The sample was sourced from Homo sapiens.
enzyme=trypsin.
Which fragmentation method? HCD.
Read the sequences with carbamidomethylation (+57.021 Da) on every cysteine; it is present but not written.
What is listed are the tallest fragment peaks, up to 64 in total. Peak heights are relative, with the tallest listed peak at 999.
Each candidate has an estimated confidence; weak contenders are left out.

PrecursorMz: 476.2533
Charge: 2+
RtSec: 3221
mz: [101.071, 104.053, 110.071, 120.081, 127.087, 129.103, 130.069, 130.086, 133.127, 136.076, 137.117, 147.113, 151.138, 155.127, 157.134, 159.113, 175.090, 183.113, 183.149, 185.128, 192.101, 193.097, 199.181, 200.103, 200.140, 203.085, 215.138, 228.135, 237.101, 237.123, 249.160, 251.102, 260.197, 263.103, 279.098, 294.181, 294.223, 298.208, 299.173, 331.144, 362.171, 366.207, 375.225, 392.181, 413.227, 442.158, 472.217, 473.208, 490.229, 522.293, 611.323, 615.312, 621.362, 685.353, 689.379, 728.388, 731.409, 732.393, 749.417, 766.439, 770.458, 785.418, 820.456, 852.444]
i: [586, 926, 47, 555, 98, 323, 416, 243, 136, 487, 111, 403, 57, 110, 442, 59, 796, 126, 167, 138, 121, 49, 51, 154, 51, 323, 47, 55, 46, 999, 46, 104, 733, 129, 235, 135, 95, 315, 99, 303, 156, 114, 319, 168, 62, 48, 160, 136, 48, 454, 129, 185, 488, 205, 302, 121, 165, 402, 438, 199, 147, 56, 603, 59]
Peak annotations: y1+ +K at 147.113 | y2+ +L at 260.197 | y3+ +D at 375.225 | y4+ +F at 522.293 | y5+ +V at 621.362 | y6+ +Q at 749.417 | y7+ +A at 820.456 | b2+ +MA at 203.085 | b3+ +Q at 331.144 | y1-H2O+ at 129.103 | y1-NH3+ at 130.086 | y6-H2O+ at 731.409 | y6-NH3+ at 732.393 | y6-H2O++ at 366.207 | a2+ at 175.090 | internal-AQ at 200.103 | internal-QV-CO at 200.140 | internal-QV at 228.135 | internal-FD at 263.103 | internal-AQV at 299.173 | internal-VFD at 362.171 | internal-QVFD at 490.229 | imm(Q) at 101.071 | imm(M) at 104.053 | imm(F) at 120.081
Potential peptides:
#1 MAQVFDLK (0.99)
Monoisotopic mass: 950.4895 Da; Mass error: +2.6 ppm; Intensity explained: 57%; Protein: 1-phosphatidylinositol 3-phosphate 5-kinase (PIKFYVE, Q9Y2I7); Position in protein: 1946-1953; Neutral mass: 950.492 Da; Stretches of unproven order: none